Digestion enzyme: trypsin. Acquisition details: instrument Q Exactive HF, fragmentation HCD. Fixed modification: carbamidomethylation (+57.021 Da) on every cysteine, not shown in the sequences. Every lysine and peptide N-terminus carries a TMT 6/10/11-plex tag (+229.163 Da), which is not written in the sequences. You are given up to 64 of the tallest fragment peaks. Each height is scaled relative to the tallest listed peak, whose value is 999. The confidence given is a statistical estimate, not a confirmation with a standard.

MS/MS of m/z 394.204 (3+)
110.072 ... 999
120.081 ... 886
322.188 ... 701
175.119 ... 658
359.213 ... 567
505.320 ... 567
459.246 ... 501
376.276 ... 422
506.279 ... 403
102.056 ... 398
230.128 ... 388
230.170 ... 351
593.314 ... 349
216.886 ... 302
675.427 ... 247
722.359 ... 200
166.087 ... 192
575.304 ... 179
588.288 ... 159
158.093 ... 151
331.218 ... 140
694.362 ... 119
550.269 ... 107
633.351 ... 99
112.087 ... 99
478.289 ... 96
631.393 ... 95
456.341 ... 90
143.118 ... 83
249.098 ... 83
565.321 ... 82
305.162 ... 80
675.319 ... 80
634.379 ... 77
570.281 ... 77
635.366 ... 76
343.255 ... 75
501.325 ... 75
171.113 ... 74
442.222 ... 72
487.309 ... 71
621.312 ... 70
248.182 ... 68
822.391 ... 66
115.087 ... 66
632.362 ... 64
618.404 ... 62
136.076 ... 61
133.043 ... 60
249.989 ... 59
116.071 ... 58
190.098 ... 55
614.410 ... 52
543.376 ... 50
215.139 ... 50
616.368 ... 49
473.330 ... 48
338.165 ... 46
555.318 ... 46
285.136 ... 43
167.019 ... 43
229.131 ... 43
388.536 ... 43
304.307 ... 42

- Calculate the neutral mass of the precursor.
  The expression (m/z − 1.00728) × 3 evaluates to 1179.590 Da.

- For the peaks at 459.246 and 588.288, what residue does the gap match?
  The peaks are 129.042 apart, matching glutamate (E) with residue mass 129.043.

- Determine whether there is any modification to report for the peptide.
  No reportable modification.

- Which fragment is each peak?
  175.119: y1 +R | 322.188: y2 +F | 459.246: y3 +H | 230.128: y3(2+) | 588.288: y4 +E | 675.319: y5 +S | 338.165: y5(2+) | 822.391: y6 +F | 359.213: b1 +E | 506.279: b2 +F | 593.314: b3 +S | 722.359: b4 +E | 158.093: y1-17 | 305.162: y2-17 | 442.222: y3-17 | 570.281: y4-18 | 575.304: b3-18 | 331.218: a1 | 478.289: a2 | 565.321: a3 | 694.362: a4 | 285.136: internal HF | 102.056: E immonium | 110.072: H immonium | 112.087: R-17 immonium | 120.081: F immonium | 230.170: intact tag

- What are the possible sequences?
  EFSEHFR
Certainty: firm